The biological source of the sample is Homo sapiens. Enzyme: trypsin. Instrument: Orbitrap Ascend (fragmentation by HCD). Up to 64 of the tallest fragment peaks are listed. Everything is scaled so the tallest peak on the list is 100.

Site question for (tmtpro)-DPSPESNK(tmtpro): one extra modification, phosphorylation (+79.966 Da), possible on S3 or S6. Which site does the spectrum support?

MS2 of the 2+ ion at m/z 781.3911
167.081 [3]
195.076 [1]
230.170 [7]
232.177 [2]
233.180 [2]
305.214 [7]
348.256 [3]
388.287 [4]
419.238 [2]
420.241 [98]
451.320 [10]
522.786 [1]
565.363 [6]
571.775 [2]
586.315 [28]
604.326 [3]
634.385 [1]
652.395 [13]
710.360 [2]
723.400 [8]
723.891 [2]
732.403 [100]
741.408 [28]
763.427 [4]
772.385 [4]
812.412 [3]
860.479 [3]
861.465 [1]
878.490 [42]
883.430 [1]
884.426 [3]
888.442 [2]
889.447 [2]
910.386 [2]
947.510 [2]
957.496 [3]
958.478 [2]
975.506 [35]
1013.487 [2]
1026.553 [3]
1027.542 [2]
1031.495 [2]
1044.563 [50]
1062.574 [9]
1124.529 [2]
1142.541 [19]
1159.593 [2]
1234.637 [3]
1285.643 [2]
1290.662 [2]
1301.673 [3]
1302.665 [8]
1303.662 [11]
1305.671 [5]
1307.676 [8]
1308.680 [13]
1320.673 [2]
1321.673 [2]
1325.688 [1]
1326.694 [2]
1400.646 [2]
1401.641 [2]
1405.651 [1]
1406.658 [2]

The site is S3, that is, (tmtpro)-DPS(ph)PESNK(tmtpro). A fit to y3 at 652.395, y5 at 878.490 and b5 at 910.386 is obtained with S3 and not with S6.

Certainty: 0.99
Labelled peaks:
| m/z | ion |
|---|---|
| 305.214 | intact tag |
| 420.241 | b1 |
| 451.320 | y1 |
| 522.786 | y7-H3PO4^2 |
| 565.363 | y2 |
| 571.775 | y7^2 |
| 586.315 | b3-H3PO4 |
| 634.385 | y3-H2O |
| 652.395 | y3 |
| 732.403 | prec-H3PO4^2 |
| 763.427 | y4-H2O |
| 772.385 | prec-H2O^2 |
| 812.412 | b5-H3PO4 |
| 860.479 | y5-H2O |
| 861.465 | y5-NH3 |
| 878.490 | y5 |
| 910.386 | b5 |
| 947.510 | y6-H3PO4 |
| 1013.487 | b7-H3PO4 |
| 1044.563 | y7-H3PO4 |
| 1124.529 | y7-H2O |
| 1142.541 | y7 |